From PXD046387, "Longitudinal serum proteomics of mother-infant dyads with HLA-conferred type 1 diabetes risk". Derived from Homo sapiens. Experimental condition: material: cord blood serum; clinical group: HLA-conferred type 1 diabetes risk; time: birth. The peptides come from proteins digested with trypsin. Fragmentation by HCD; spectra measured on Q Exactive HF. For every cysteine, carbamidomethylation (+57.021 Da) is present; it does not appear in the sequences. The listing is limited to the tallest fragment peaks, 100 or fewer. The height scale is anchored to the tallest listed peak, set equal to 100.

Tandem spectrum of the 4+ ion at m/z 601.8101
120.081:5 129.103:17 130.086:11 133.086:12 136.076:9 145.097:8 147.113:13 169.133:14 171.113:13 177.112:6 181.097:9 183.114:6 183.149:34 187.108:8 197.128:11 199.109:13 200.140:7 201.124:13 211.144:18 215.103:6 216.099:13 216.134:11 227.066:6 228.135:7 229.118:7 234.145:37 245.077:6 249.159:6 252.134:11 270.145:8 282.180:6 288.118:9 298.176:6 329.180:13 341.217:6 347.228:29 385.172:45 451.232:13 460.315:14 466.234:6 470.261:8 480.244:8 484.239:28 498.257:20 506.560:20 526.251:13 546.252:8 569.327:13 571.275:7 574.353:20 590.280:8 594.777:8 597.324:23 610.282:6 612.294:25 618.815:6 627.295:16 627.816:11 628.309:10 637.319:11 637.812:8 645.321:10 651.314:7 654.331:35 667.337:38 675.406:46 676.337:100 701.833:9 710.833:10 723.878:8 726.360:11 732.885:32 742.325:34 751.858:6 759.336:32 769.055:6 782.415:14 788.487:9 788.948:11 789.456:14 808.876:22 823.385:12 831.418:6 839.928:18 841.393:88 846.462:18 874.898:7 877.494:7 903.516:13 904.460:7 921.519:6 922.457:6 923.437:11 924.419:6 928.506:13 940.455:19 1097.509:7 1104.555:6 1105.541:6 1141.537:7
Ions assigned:
ion	m/z
y1+ +K	147.113
y2+ +S	234.145
y3+ +L	347.228
y4+ +I	460.315
y5+ +N	574.353
y6+ +T	675.406
y7+ +I	788.487
y8+ +D	903.516
y10+ +AE[+37.9469]	1141.537
y10++	571.275
y11++ +L	627.816
y12++ +P	676.337
y13++ +L	732.885
y14++ +V	782.415
y15++ +D	839.928
y16++ +E	904.460
y20++	1104.555
b2+ +VP	197.128
b3+ +T	298.176
b5+ +AD	484.239
b6+ +L	597.324
b7+ +E	726.360
b8+ +D	841.393
b9+ +V	940.455
y1-H2O+	129.103
y1-NH3+	130.086
y2-H2O+	216.134
y11-H2O++	618.815
y12-H2O++	667.337
y13-H2O++	723.878
y15-NH3++	831.418
b5-H2O+	466.234
b8-H2O+	823.385
b9-H2O+	922.457
a2+	169.133
a6+	569.327
internal PT-CO	171.113
internal PT-H2O	181.097
internal LS-H2O	183.114
internal LP-CO	183.149
internal DV-CO	187.108
internal PT	199.109
internal NI-CO	200.140
internal LS	201.124
internal LP	211.144
internal DV	215.103
internal TN	216.099
internal ED-H2O	227.066
internal NI	228.135
internal DL	229.118
internal ED	245.077
internal PTA-H2O	252.134
internal PTA	270.145
internal PLA	282.180
internal TAD	288.118
internal ITN	329.180
internal NIL	341.217
internal PTAD	385.172
internal PTADL	498.257
internal PTADLE	627.295
Peptide call: VPTADLEDVLPLAEDITNILSK with a calcium ion in place of two protons (+37.947 Da); the site is not settled
P(correct): 90%
Alternatives: nothing close
Source protein: Vitamin D-binding protein (GC, P02774)
Location: 243-264
Organism: Homo sapiens